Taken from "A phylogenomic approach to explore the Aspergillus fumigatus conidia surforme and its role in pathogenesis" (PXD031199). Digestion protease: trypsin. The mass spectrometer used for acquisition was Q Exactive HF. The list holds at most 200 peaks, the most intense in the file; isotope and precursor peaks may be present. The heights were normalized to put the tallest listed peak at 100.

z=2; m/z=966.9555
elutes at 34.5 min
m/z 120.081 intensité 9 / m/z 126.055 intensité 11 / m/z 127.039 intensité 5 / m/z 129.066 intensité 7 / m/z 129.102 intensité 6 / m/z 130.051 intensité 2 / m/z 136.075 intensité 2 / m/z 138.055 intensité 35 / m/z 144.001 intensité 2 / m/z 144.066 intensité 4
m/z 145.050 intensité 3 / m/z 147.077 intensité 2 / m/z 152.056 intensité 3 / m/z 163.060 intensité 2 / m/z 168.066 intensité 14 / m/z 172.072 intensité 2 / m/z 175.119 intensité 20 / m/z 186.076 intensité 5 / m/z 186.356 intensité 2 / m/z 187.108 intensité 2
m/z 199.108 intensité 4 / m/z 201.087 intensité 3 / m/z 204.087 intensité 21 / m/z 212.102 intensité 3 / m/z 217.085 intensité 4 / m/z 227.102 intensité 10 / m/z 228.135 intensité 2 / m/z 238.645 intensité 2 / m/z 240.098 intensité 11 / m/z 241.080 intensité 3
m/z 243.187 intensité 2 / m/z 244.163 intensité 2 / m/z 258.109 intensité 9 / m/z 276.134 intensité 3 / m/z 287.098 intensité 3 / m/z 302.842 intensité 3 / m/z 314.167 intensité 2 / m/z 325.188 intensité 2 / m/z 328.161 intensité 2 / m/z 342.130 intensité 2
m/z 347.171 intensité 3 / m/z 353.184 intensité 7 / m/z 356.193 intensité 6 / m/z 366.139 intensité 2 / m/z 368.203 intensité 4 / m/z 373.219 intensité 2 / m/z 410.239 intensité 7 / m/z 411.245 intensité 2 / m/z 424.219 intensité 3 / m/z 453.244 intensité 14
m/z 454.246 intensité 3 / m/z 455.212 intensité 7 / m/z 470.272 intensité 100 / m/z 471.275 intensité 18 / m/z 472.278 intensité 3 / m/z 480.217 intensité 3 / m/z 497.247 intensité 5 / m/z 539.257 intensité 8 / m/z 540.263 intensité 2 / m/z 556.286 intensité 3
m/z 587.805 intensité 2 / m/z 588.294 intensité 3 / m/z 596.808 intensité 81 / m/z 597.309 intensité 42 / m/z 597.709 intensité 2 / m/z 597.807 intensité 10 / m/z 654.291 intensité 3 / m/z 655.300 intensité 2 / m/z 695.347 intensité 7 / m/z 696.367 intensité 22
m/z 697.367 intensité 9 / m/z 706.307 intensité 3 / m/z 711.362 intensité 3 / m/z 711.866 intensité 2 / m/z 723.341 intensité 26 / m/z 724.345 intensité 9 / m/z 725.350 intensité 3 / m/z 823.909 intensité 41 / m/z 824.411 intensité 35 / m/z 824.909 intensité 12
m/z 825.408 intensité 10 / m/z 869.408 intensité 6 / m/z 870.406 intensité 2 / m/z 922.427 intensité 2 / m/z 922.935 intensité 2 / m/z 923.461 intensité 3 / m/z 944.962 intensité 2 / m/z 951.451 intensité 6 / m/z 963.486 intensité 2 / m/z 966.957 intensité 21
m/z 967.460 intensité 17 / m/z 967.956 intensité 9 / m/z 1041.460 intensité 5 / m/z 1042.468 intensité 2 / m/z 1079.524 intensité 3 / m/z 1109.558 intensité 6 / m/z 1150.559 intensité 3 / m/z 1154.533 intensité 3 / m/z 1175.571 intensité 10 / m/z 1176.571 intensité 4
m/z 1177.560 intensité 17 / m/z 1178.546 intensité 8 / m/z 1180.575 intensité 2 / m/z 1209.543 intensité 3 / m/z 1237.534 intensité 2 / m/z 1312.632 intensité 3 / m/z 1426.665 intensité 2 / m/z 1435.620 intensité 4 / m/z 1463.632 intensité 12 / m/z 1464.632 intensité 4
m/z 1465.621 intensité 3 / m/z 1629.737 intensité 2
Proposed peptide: GNDPELDPNREPEPPTR
Posterior probability: 90%
Modifications: none; Calculated mass: 1931.8973 Da; Backbone bonds with an ion: 7 of 16; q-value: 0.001; Observed mass: 1931.896 Da; Cleavage: one end was not made by the enzyme
Annotated peaks: 172.072: b2, 175.119: y1, 199.108: int. PT, 212.102: int. PN, 227.102: int. PE, 287.098: b3, 342.130: int. DPE, 356.193: y3-17, 366.139: b4-18, 368.203: int. PNR, 373.219: y3, 453.244: y4-17, 454.246: y4-17 13C, 455.212: int. DPEL, 470.272: y4, 471.275: y4 13C, 472.278: y4 13C2, 497.247: int. PNRE, 587.805: y10-18^2+, 588.294: y10-17^2+, 596.808: y10^2+, 597.309: y10^2+ 13C, 597.807: y10^2+ 13C2, 696.367: y6, 697.367: y6 13C, 723.341: int. PNREPE, 724.345: int. PNREPE 13C, 725.350: int. PNREPE 13C2, 823.909: y14^2+, 824.411: y14^2+ 13C, 824.909: y14^2+ 13C2, 825.408: y14^2+ 13C3, 966.957: prec^2+, 967.460: prec^2+ 13C, 967.956: prec^2+ 13C2, 1175.571: y10-17, 1176.571: y10-17 13C, 1209.543: a11, 1237.534: b11, 1463.632: b13, 1464.632: b13 13C